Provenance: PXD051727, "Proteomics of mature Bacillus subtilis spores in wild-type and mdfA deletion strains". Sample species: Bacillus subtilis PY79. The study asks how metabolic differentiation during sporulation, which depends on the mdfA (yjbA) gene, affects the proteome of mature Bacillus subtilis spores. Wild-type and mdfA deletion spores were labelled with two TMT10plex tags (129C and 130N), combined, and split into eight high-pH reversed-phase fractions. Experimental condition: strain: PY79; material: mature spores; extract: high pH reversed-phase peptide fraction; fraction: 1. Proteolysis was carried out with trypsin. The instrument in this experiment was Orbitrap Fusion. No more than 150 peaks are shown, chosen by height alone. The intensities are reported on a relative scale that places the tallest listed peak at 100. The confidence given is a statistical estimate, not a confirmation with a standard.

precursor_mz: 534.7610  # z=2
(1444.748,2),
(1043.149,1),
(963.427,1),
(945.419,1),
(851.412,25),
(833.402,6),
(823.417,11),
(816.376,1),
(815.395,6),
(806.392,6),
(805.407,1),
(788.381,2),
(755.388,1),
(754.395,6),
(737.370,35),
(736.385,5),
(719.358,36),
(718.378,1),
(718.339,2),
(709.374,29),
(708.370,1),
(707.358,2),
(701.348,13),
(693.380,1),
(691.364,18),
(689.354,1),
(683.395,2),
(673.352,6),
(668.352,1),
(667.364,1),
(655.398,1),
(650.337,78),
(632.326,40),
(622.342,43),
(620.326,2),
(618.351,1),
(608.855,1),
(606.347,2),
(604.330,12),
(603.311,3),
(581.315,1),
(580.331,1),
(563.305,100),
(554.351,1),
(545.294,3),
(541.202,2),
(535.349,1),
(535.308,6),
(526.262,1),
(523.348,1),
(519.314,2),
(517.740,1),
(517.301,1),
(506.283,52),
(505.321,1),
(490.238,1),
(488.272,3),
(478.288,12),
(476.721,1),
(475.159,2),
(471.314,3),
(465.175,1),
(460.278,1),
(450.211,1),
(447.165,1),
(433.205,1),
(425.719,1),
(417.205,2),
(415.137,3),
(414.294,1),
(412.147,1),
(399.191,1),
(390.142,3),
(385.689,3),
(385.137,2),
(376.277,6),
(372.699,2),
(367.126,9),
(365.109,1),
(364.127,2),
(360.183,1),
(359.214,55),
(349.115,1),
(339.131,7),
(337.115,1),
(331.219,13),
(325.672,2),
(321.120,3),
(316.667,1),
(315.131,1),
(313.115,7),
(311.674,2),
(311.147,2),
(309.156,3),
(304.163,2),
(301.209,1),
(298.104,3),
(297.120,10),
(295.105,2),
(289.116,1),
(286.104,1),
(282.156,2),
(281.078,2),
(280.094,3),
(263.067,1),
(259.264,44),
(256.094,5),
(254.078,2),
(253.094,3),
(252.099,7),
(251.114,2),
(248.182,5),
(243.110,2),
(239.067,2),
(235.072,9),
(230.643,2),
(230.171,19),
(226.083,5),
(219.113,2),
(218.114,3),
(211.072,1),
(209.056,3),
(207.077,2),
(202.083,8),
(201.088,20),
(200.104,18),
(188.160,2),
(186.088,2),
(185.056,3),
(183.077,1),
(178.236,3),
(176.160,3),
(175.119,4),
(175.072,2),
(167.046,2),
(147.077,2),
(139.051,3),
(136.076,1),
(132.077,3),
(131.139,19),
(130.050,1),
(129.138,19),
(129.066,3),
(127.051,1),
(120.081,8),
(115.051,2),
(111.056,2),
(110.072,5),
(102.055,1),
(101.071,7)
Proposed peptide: [+229.1629]-EFGSSNQA (near certain, 99%)
Elemental formula: C42[13C]4H70N11[15N]O17
Calculated mass: 1067.5086 Da
Cleavages seen: 6 of 7
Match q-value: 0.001
Source protein: Probable fructose-bisphosphate aldolase (fbaA, P13243)
Residues: 278-285
Precursor neutral mass: 1067.507 Da
Fragment ions:
ion	m/z
immonium Q	101.071
immonium E	102.055
immonium F	120.081
reporter ion	129.138
reporter ion	131.139
internal SS-CO	147.077
internal SS	175.072
y2-H2O+	200.104
y2-NH3+	201.088
internal SN	202.083
y2+	218.114
whole tag	230.171
internal NQ	243.110
internal SSN	289.116
y3-NH3+	315.131
a1+	331.219
b1+	359.214
a2+	478.288
b2-H2O+	488.272
b2+	506.283
b3-H2O+	545.294
b3+	563.305
a4+	622.342
b4-H2O+	632.326
b4+	650.337
a5+	709.374
b5-H2O+	719.358
b5+	737.370
a6+	823.417
b6-H2O+	833.402
b6+	851.412